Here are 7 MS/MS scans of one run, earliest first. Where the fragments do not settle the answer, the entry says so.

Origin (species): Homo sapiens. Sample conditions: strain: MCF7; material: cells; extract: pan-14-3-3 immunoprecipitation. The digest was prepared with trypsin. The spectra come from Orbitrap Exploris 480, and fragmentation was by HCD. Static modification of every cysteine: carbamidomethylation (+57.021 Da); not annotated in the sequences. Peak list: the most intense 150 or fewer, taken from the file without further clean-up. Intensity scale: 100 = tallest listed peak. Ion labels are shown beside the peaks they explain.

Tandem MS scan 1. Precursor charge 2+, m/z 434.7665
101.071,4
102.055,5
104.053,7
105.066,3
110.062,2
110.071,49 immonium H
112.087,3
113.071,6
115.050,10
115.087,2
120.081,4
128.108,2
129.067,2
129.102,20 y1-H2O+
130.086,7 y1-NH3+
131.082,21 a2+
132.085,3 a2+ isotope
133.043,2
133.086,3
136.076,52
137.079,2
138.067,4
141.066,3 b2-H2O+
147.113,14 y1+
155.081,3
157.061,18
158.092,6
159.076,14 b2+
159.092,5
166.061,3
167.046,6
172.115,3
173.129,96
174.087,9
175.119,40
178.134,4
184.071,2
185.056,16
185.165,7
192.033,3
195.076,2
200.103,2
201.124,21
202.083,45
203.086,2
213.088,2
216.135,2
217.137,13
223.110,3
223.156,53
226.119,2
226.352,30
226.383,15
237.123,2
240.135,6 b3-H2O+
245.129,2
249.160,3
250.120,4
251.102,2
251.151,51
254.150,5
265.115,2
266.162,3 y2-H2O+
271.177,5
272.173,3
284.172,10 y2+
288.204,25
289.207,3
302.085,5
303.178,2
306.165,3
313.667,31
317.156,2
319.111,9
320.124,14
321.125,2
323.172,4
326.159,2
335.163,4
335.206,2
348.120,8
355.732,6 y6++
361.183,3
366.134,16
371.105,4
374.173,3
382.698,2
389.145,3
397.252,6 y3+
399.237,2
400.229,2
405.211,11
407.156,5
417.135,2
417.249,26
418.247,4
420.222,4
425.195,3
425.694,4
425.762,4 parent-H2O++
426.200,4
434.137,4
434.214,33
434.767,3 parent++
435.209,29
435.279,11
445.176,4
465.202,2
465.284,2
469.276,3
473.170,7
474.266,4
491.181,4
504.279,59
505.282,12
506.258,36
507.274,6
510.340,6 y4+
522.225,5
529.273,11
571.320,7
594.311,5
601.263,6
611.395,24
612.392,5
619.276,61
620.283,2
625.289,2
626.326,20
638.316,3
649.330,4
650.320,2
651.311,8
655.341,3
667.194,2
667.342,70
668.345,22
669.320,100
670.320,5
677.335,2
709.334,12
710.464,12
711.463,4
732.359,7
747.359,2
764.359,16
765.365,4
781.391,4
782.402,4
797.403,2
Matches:
#1 GTVTLLHK [0.90]
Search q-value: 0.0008
Taxon: Homo sapiens

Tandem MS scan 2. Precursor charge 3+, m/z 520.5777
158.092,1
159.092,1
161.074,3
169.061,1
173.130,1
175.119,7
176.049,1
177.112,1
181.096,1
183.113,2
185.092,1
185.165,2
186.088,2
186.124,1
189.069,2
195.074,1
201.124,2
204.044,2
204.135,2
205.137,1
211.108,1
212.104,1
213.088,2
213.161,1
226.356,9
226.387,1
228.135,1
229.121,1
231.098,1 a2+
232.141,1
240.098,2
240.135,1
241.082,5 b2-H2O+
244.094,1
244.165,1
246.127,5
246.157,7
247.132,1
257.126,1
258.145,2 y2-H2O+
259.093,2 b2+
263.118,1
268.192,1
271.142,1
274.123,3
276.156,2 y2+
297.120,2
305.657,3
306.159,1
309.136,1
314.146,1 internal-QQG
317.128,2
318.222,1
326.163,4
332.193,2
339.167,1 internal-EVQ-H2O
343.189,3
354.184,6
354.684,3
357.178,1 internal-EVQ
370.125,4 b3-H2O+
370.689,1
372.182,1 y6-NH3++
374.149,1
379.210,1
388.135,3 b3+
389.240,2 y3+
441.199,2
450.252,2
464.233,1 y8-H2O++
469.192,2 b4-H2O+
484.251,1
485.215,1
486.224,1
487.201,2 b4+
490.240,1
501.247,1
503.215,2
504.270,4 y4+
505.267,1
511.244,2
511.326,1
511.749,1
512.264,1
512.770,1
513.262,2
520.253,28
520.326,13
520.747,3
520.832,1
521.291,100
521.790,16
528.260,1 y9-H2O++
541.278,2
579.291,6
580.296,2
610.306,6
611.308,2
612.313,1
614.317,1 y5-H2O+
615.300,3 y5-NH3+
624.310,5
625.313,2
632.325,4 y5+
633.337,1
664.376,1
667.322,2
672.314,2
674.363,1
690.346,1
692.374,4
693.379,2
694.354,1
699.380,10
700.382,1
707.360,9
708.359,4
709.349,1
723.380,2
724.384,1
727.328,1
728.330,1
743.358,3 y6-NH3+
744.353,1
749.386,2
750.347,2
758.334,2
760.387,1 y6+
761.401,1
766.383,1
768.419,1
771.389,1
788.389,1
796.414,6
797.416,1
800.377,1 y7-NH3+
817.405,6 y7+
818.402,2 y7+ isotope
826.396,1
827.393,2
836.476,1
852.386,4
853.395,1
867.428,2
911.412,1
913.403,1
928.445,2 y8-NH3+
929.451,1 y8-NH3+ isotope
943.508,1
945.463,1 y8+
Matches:
#1 EEEVQQGQQDLEK [0.99]
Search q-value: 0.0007
Taxon: Homo sapiens
Probable co-eluting peptide: HGALAELCPPGGSHR (3+, m/z 520.25): 175.119 = y1+ | 379.210 = b4+ | 579.291 = b6+ | 610.306 = y6+ | 692.374 = b7+ | 707.360 = y7+

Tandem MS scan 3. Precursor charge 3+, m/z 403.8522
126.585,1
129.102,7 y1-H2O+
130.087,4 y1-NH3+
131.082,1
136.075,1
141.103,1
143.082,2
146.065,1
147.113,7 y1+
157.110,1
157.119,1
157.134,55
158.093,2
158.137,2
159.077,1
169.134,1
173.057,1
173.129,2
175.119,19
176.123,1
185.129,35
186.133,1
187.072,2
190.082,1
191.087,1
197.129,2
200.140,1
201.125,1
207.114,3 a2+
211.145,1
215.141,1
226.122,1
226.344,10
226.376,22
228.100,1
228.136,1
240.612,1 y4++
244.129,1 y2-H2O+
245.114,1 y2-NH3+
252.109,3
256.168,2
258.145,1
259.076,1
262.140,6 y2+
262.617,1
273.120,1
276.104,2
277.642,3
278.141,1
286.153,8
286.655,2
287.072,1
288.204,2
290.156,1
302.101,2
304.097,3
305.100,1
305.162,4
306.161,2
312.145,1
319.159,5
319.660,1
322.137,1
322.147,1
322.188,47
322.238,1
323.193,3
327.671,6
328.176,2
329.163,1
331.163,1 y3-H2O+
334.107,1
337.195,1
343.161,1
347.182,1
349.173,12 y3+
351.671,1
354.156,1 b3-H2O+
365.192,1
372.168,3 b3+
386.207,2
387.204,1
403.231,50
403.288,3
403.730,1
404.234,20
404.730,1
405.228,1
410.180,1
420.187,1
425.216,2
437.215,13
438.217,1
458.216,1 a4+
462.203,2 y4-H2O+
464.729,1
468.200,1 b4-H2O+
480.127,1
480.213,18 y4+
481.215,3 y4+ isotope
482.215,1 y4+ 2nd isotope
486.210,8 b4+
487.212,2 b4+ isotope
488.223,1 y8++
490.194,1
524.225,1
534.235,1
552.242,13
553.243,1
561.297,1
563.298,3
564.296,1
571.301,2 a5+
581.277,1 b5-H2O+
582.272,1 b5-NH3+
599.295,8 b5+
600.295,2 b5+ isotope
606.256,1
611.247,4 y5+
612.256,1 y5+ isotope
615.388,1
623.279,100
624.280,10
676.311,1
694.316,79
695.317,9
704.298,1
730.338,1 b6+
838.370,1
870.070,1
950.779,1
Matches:
#1 SFHNLMMSDK [0.90]
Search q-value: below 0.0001
Taxon: Homo sapiens
Probable co-eluting peptide: LAADDFR (2+, m/z 404.20): 175.119 = y1+ | 185.129 = b2+ | 256.168 = b3+ | 322.188 = y2+ | 437.215 = y3+ | 552.242 = y4+ | 623.279 = y5+ | 694.316 = y6+

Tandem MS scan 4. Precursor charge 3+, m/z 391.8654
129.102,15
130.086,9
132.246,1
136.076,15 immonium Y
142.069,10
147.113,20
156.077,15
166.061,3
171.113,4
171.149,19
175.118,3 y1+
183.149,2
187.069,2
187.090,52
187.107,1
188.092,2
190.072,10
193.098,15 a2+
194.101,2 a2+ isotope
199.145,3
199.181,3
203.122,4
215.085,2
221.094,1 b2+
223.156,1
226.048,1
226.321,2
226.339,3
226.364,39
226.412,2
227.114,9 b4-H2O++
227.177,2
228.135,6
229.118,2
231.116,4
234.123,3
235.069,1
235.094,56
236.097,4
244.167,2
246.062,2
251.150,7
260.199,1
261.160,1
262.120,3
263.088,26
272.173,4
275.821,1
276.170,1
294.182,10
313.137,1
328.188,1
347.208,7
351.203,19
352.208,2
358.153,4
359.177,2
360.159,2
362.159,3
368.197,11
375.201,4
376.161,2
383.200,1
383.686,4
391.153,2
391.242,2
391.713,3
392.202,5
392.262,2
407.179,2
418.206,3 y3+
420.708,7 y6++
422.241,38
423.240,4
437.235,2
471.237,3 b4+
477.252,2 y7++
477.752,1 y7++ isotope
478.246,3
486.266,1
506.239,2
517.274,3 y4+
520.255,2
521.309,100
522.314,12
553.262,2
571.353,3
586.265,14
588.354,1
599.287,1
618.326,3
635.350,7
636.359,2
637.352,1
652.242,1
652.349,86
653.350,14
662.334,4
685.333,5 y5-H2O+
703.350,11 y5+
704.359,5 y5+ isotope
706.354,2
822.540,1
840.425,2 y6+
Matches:
#1 GYLHWVNER [0.90]
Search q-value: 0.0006
Taxon: Homo sapiens
Probable co-eluting peptide: MMVAGFK (2+, m/z 392.20): 147.113 = y1+ | 263.088 = b2+ | 294.182 = y2+ | 351.203 = y3+ | 362.159 = b3+ | 422.241 = y4+ | 521.309 = y5+ | 652.349 = y6+

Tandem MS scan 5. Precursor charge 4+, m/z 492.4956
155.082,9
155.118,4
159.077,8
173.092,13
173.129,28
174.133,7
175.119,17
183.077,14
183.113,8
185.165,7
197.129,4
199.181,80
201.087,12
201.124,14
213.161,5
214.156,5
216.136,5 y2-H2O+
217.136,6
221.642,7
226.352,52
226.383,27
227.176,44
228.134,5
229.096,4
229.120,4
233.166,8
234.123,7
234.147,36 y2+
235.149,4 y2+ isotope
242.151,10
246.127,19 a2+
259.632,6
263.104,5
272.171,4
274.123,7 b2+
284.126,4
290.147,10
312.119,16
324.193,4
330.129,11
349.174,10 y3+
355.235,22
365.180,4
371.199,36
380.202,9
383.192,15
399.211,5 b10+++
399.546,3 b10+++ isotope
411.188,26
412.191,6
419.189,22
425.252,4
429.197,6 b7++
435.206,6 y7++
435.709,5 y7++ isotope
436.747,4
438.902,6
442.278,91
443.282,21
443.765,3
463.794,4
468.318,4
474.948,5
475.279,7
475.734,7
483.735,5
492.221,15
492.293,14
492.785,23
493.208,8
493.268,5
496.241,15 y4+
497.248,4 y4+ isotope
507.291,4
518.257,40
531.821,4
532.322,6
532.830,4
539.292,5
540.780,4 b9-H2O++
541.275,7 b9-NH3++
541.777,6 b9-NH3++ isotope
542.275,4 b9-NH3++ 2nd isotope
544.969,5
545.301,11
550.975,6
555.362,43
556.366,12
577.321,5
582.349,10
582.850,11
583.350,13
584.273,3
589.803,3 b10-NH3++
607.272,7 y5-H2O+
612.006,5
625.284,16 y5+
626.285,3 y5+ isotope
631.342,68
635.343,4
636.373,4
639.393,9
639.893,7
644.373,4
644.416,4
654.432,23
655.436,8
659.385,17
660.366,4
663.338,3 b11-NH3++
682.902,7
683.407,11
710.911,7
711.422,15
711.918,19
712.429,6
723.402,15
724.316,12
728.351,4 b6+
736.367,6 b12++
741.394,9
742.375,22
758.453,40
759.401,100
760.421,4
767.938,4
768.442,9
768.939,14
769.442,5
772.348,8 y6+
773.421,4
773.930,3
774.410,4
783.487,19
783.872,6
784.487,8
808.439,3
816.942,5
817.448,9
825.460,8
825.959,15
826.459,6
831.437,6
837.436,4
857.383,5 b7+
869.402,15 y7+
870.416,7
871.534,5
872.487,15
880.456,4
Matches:
#1 CIKPNDEKLPFEFDSK [0.90]
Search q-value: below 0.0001
Taxon: Homo sapiens
Probable co-eluting peptide: LLQLVEDR (2+, m/z 493.29): 175.119 = y1+ | 227.176 = b2+ | 290.147 = y2+ | 355.235 = b3+ | 419.189 = y3+ | 468.318 = b4+ | 518.257 = y4+ | 631.342 = y5+ | 759.401 = y6+ | 872.487 = y7+

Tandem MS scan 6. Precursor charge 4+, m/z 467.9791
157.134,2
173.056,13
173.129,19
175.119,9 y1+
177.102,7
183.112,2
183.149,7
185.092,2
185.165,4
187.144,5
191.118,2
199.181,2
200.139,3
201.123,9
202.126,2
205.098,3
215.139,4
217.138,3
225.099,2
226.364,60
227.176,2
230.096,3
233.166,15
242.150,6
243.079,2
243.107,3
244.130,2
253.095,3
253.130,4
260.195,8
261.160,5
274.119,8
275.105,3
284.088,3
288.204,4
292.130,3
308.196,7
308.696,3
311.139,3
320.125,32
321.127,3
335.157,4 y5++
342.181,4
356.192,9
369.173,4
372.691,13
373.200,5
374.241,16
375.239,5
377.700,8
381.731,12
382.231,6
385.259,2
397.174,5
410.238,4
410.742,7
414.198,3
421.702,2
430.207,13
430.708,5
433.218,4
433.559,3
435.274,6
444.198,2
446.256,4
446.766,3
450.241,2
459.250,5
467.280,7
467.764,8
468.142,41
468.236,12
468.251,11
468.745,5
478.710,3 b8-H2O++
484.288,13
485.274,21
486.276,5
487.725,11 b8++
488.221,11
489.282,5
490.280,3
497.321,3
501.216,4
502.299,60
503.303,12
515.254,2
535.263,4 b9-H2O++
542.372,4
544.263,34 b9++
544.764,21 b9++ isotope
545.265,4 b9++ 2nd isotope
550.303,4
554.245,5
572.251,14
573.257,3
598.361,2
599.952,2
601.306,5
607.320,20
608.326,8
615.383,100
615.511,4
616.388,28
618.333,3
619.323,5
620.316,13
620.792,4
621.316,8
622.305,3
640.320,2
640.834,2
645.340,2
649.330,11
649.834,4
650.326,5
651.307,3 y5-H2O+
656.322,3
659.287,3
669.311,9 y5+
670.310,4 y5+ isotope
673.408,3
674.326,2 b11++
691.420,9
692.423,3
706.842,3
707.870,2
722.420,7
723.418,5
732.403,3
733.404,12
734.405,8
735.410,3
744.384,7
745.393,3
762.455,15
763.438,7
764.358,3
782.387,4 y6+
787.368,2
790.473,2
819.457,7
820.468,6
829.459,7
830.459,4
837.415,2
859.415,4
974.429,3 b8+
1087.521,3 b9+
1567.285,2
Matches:
#1 DRPM(ox)EESLLLFEAM(ox)R [0.80]

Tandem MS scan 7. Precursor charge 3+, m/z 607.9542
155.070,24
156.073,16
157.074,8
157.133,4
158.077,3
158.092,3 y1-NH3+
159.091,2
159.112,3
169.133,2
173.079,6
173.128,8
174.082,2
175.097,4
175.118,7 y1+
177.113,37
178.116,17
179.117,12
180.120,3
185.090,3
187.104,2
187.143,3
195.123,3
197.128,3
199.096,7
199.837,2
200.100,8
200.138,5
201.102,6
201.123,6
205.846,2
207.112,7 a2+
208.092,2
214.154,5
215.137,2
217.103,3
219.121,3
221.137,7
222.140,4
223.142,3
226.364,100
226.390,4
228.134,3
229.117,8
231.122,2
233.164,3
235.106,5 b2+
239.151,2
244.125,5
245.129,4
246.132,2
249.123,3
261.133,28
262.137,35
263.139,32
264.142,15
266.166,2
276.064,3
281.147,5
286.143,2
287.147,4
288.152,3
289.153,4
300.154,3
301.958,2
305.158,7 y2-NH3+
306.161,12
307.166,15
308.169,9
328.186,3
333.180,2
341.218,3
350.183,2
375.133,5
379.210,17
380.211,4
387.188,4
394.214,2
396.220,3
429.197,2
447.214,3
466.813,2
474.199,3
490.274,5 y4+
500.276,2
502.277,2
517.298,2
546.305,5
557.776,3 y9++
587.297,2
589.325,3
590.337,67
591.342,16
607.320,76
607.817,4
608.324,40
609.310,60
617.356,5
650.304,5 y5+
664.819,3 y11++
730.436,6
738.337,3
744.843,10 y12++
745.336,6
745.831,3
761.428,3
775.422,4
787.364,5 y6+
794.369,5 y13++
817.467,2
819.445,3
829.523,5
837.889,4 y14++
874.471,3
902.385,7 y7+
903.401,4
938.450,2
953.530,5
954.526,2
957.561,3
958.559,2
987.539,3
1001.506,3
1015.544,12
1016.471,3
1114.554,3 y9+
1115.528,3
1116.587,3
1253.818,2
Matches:
#1 FSVCDVVLDHCPAFR [0.90]
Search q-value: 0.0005
Taxon: Homo sapiens